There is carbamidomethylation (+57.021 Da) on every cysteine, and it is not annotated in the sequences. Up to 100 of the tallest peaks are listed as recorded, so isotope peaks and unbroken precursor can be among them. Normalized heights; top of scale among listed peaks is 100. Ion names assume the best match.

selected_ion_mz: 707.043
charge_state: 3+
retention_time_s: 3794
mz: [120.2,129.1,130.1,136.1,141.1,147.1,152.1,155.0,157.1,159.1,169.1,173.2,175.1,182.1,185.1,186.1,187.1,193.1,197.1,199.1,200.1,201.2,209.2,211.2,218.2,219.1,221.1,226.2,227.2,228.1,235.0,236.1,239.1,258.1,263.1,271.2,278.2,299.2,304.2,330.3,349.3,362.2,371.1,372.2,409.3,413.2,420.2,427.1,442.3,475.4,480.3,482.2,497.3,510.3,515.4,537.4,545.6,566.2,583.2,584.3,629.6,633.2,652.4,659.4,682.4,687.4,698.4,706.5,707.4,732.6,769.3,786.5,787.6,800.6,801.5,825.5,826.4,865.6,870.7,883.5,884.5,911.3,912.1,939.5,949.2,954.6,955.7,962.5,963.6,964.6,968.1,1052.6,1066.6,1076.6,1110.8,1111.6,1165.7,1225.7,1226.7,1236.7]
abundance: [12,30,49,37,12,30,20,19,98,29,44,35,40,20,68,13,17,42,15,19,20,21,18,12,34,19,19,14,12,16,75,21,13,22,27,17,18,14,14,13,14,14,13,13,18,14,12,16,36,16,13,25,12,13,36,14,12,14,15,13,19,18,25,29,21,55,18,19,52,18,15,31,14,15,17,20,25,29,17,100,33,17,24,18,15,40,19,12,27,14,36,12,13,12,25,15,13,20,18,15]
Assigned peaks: 157.1 a2 or y1-H2O, 175.1 y1, 185.1 b2, 271.2 y2-NH3, 413.2 b4, 442.3 y8^2+, 515.4 y4, 687.4 y6, 732.6 y14^2+, 786.5 y7, 787.6 y7 isotope, 865.6 y8-H2O, 883.5 y8, 884.5 y8 isotope, 954.6 y9, 955.7 y9 isotope, 968.1 y19^2+, 1066.6 b11, 1110.8 y11, 1111.6 y11 isotope, 1165.7 b12, 1225.7 y12, 1226.7 y12 isotope, 1236.7 b13
Possible identities:
- ALIDAATTHDGVAPVGDQVLR, probability 0.99
PTMs: none
Intensity explained: 34%
Bond coverage: 12 of 20
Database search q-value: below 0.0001
Protein: Mycothiol acetyltransferase (mshD, A4ZHT6)
Measured neutral mass: 2118.107 Da
Order not shown by the fragments: A1-L2, I3-D4, A5-T7, T8-H9, G16-D17, Q18-L20

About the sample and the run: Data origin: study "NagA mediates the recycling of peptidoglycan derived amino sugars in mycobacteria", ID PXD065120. The sample under study is from Mycolicibacterium smegmatis. Sample details: material: whole cells; medium: Middlebrook 7H9; time: mid-exponential phase (OD600 0.8); genotype: wild type. The peptides come from proteins digested with trypsin. MS used: Orbitrap Fusion. MS2 resolution: low (0.5 m/z tolerance).